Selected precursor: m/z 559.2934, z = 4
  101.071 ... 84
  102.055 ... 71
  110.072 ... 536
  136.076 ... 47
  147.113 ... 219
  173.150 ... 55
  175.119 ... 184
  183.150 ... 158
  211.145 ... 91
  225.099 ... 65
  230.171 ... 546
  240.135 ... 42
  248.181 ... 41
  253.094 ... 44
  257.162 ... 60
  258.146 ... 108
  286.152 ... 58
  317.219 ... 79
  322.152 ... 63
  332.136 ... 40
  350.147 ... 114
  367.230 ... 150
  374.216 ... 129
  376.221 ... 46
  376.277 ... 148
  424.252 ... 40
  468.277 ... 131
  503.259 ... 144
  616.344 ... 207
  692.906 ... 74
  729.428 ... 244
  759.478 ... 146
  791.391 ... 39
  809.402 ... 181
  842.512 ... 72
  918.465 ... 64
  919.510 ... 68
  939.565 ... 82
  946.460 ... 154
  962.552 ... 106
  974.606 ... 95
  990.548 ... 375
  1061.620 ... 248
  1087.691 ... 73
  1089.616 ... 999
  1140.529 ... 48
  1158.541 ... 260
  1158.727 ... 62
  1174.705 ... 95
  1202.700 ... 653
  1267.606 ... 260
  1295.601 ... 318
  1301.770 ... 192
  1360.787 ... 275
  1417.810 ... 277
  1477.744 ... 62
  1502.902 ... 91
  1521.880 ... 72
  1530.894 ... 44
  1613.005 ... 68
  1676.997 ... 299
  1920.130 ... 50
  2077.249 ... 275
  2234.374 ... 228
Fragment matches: 175.12 y1 +R, 374.22 y3 +AQ, 503.26 y4 +E, 616.34 y5 +L, 729.43 y6 +L, 842.51 y7 +L, 939.57 y8 +P, 367.23 b1 +(+229.16)-H, 468.28 b2 +T, 809.40 b5 +PED, 946.46 b6 +H, 1158.54 b8 +PD, 1295.60 b9 +H, 286.15 y2-NH3, 791.39 b5-H2O, 1140.53 b8-H2O, 918.47 a6, 1267.61 a9, 350.15 internal DHP, 101.07 Imm-Q, 102.06 Imm-E, 110.07 Imm-H, 230.17 whole tag
Ranked matches:
#1 (+229.16)-HTPEDHPDHPLLLEAQR | 99%
PTMs: a TMT 6/10/11-plex tag on the N-terminus; Monoisotopic mass: 2233.1443 Da; Intensity explained: 39%; Cleavages seen: 12 of 16; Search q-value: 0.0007; Organism: Homo sapiens; Precursor neutral mass: 2233.144 Da

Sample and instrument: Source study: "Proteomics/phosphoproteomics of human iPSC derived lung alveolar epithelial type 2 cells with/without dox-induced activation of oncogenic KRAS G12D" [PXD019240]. The biological source of the sample is Homo sapiens. Sample details: strain: iPSC line with NKX2-1 GFP and SFTPC tdTomato reporters; material: iPSC-derived alveolar epithelial type 2 cells; genotype: doxycycline-inducible KRAS G12D in AAVS1; extract: whole proteome; tmt mix: doxycycline vs vehicle. The protease here was trypsin. Which instrument? Q Exactive HF-X. Peaks come from MaxQuant's processed lists, in which most multiply charged fragments are given as 1+.